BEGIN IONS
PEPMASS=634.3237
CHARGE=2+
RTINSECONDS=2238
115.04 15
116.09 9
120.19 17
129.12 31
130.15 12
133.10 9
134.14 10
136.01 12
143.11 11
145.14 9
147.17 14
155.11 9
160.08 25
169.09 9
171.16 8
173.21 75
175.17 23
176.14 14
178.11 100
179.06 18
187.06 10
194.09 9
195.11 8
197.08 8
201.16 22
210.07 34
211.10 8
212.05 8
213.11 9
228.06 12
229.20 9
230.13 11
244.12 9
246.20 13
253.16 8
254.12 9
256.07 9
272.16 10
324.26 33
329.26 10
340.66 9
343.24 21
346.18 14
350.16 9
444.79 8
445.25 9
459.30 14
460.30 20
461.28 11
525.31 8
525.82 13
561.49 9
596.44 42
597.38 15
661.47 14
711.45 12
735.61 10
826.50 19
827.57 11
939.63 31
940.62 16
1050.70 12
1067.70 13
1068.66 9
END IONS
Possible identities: {"TVQLDDHLNGR": "almost certain"}
PTMs: none
Elemental formula: C52H86N18O19
Mass error: +0.9 ppm
Explained intensity: 32%
Bond coverage: 8 of 10
Precursor neutral mass: 1266.633 Da
Peptide ends: one end was not made by the enzyme
Annotated peaks:
ion	m/z
a2	173.21
y1	175.17
b2	201.16
b3	329.26
y3	346.18
y4	459.30
y9-H2O++	525.31
y5	596.44
y5 isotope	597.38
y6	711.45
y7	826.50
y7 isotope	827.57
y8	939.63
y8 isotope	940.62
y9	1067.70
y9 isotope	1068.66

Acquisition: The protease used was trypsin. Fragmentation method: HCD. Fragment tolerance: 0.5 m/z.